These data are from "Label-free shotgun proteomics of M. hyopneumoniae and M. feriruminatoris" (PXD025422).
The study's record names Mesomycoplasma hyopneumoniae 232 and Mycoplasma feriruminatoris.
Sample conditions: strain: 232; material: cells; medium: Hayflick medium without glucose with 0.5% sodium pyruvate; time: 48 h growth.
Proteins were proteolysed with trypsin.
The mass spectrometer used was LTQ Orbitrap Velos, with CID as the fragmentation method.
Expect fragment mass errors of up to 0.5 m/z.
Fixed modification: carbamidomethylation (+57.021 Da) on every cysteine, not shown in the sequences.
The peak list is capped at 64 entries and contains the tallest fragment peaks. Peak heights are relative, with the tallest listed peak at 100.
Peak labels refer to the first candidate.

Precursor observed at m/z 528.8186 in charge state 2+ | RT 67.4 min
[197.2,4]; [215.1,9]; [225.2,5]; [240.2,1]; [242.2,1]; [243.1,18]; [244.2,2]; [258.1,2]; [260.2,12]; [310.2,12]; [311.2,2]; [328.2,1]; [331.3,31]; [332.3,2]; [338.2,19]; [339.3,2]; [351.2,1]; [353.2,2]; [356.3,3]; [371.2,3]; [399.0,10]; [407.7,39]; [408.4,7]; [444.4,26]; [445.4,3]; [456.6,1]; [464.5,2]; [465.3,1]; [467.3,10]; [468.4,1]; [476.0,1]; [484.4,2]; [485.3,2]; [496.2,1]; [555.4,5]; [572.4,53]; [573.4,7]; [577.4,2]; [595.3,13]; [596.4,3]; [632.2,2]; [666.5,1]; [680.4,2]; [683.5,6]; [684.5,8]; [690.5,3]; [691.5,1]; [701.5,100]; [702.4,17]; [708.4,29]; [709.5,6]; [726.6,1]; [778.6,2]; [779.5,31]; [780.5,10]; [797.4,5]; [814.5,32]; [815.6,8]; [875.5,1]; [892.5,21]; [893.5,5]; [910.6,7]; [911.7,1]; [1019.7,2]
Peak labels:
260.2,y2
331.3,y3
444.4,y4
572.4,y5
701.5,y6
814.5,y7
407.7,y7^2
464.5,y8^2
243.1,b2
356.3,b3
485.3,b4
797.4,b7
555.4,y5-NH3
683.5,y6-H2O
684.5,y6-NH3
399.0,y7-H2O^2
225.2,b2-H2O
338.2,b3-H2O
467.3,b4-H2O
595.3,b5-H2O
708.4,b6-H2O
779.5,b7-H2O
892.5,b8-H2O
215.1,a2
445.4,y4 isotope
468.4,b4-H2O isotope
573.4,y5 isotope
702.4,y6 isotope
815.6,y7 isotope
Assignment: ELIEQIAIK
Confidence: 99%
PTMs: none
Elemental formula: C48H85N11O15
Calculated monoisotopic mass: 1055.6227 Da
Cleavages seen: 7 of 8
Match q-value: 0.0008
Source protein: Viral histone-like protein (mhp077, Q601X4)
Residues: 11-19
Species: Mesomycoplasma hyopneumoniae